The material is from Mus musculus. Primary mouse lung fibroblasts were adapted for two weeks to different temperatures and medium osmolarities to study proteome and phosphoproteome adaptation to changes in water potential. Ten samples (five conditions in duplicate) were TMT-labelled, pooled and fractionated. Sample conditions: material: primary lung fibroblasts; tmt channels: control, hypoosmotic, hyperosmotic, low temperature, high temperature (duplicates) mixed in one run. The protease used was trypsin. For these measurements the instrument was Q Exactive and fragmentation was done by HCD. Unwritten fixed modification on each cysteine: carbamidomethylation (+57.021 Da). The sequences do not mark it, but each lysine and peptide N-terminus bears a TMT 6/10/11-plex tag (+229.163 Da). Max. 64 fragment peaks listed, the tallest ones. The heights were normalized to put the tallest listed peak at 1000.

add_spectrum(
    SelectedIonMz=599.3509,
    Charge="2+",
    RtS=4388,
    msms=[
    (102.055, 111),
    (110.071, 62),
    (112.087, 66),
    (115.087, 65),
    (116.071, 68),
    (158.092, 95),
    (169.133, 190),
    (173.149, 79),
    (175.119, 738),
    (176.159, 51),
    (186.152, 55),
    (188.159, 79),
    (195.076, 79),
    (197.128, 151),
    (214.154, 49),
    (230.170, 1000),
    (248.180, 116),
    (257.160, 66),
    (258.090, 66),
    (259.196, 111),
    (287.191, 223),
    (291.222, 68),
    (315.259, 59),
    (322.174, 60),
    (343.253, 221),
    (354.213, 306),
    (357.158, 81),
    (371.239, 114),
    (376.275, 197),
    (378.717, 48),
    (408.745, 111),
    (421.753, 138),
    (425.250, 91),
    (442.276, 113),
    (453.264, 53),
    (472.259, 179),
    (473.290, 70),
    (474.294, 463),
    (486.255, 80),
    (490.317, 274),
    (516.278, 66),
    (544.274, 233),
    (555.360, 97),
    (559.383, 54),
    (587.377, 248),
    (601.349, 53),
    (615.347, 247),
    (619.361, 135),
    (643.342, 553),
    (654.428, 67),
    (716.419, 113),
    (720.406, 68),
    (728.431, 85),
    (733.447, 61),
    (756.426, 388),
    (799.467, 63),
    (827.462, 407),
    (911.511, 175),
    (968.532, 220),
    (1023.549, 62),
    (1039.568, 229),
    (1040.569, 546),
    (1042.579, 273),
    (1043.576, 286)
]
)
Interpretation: GPCVIAPVR
Confidence: 0.99
Modifications: only the fixed ones | Elemental formula: C50[13C]4H93N14[15N]O13S | Intensity explained: 49% | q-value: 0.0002 | Protein match: Torsin-4A (Tor4a, Q8BH02) | Position in protein: 14-22 | Observed mass: 1196.687 Da | Residues whose order the peaks leave open: P2-C3, P7-V8
Explained peaks: immonium R-NH3 at 112.087, y1-NH3 at 158.092, y1 at 175.119, tag ion at 230.170, y2-NH3 at 257.160, a1 at 259.196, b1 at 287.191, y3-NH3 at 354.213, internal-PCV at 357.158, y3 at 371.239, y4-NH3 at 425.250, y4 at 442.276, a3 at 516.278, b3 at 544.274, y5 at 555.360, a4 at 615.347, b4 at 643.342, y6 at 654.428, a5 at 728.431, b5 at 756.426, a6 at 799.467, b6 at 827.462, y8 at 911.511